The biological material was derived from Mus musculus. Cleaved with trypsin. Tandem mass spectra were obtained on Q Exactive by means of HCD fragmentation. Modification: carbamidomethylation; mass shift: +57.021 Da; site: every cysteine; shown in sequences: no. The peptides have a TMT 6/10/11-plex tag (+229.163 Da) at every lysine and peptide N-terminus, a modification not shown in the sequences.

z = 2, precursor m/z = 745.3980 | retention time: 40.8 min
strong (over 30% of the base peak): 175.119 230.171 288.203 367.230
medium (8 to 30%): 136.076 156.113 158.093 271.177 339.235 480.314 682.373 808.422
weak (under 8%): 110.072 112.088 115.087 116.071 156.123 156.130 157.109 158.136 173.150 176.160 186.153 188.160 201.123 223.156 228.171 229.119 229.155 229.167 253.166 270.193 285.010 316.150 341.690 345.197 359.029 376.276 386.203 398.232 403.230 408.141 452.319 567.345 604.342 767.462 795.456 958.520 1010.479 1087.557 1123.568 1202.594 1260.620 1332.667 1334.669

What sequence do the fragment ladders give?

The 2+ precursor at m/z 745.3980 corresponds to a neutral mass of 1488.781 Da.

y ladder (C-terminus first), start = water + proton (19.018):
y1 175.119: +156.101 = R
y2 288.203: +113.084 = L/I
y3 403.230: +115.027 = D
y? 808.422: +405.192 = unidentified residues
y? 1010.479: +202.057 = a gap that may be D + S (this step gives no order)
y? 1123.568: +113.089 = L/I
Delta mass, final y ion to intact peptide (MH+): 366.22 = H with the terminal +229.16

b ions: N-terminus first, starting mass one proton (1.007):
b1 367.230: +366.223 = H with the terminal +229.16
b2 480.314: +113.084 = L/I
b3 567.345: +87.031 = S
b4 682.373: +115.028 = D
b5 795.456: +113.083 = L/I
b6 958.520: +163.064 = Y
b7 1087.557: +129.037 = E
b8 1202.594: +115.037 = D
Last b -> MH+ - H2O (whole peptide): 269.18 = a gap that may be L/I + R (this step gives no order)

We match the spectrum to HISDLYEDLR, calculated mass 1488.778 Da. The masses do not tell L from I, so that choice is not read from the ladders.

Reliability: confident
Matched peaks: {"110.07": "imm H", "112.09": "imm R-NH3", "136.08": "imm Y", "157.11": "y1-H2O", "158.09": "y1-NH3", "175.12": "y1", "201.12": "internal IS", "229.12": "internal DL", "230.17": "cleaved tag", "270.19": "y2-H2O", "271.18": "y2-NH3", "288.20": "y2", "316.15": "internal ISD", "339.24": "a1", "367.23": "b1", "386.20": "y3-NH3", "398.23": "b5++", "403.23": "y3", "408.14": "internal YED", "452.32": "a2", "480.31": "b2", "567.35": "b3", "682.37": "b4", "767.46": "a5", "795.46": "b5", "808.42": "y6", "958.52": "b6", "1010.48": "y8", "1087.56": "b7", "1123.57": "y9", "1202.59": "b8"}